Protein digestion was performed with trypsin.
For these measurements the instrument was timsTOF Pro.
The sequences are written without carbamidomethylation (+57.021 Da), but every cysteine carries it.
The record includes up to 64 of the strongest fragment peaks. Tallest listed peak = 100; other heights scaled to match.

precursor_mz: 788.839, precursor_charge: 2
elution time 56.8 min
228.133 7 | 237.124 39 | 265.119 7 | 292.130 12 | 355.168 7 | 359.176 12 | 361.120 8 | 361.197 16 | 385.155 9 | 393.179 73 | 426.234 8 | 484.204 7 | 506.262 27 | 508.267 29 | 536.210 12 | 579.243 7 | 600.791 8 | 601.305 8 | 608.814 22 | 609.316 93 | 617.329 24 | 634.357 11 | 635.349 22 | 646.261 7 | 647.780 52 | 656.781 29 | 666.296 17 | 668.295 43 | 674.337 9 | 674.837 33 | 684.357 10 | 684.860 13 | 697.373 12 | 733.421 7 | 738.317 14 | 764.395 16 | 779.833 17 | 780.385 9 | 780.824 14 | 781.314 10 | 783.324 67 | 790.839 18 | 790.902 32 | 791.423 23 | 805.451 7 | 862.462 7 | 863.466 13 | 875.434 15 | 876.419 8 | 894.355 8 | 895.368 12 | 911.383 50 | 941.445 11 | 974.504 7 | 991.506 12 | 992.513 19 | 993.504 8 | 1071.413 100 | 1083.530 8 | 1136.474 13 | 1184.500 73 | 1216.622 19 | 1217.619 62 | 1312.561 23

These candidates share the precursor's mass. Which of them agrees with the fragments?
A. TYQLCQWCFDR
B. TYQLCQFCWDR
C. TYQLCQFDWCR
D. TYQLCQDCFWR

Candidate D. Matched ions (b and y): 12 for A, 12 for B, 12 for C and 15 for D.

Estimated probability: 0.99
Explained peaks: y7 1071.413, b3 393.179, y8 1184.500, y5 783.324, y9-H2O 2+ 647.780, y6 911.383, y4 668.295, a2 237.124, y9 2+ 656.781, y3 508.267, b4 506.262, y9 1312.561, prec-H2O 2+ 779.833, b5 666.296, y2 361.197, y10 2+ 738.317, y7 2+ 536.210, int YQ 292.130, y6-NH3 894.355, b2 265.119